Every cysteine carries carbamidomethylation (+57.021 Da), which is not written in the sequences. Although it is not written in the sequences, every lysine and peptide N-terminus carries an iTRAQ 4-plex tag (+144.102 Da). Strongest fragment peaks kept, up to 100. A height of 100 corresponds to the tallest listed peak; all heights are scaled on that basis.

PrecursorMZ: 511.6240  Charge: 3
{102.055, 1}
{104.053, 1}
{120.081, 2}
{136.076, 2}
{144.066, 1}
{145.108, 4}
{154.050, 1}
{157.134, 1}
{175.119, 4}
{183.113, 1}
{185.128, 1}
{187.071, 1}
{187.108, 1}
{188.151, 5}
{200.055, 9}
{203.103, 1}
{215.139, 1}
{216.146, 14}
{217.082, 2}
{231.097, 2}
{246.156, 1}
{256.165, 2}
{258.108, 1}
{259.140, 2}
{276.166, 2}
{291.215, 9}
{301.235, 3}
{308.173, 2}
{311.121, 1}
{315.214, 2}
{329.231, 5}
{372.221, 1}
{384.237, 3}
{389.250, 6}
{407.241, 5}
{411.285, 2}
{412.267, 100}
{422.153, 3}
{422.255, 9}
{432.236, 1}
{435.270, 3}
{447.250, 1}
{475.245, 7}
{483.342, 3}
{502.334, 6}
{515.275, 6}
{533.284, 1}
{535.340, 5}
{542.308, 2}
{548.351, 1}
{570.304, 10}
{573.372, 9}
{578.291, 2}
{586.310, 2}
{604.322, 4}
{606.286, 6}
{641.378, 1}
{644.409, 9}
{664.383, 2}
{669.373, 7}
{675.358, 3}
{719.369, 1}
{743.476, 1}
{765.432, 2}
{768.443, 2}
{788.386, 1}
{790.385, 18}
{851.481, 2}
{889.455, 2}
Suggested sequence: TWTAADVAAIITR
Confidence in the match: confident, 99%
PTMs: only the fixed ones
Monoisotopic mass: 1531.8480 Da
Precursor error: +1.4 ppm
Explained intensity: 26%
Bond coverage: 12 of 12
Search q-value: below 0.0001
Protein match: H-2 class I histocompatibility antigen, Q10 alpha chain (H2-Q10, P01898)
Protein positions: 156-168
Species: Mus musculus
Measured neutral mass: 1531.850 Da
Stretches of unproven order: none
Ions assigned:
175.119  y1 +R
276.166  y2 +T
389.250  y3 +I
502.334  y4 +I
573.372  y5 +A
644.409  y6 +A
743.476  y7 +V
246.156  b1 +T
432.236  b2 +W
533.284  b3 +T
604.322  b4 +A
675.358  b5 +A
790.385  b6 +D
889.455  b7 +V
259.140  y2-NH3
372.221  y3-NH3
542.308  y11-H2O++
515.275  b3-H2O
586.310  b4-H2O
256.165  int AAI
258.108  int AAD
145.108  tag ion

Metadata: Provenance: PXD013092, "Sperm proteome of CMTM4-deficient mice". Source species: Mus musculus. Conditions of this sample: material: sperm; itraq mix: Cmtm4 knockout and wild type. The digest was prepared with trypsin. Data were collected on Q Exactive.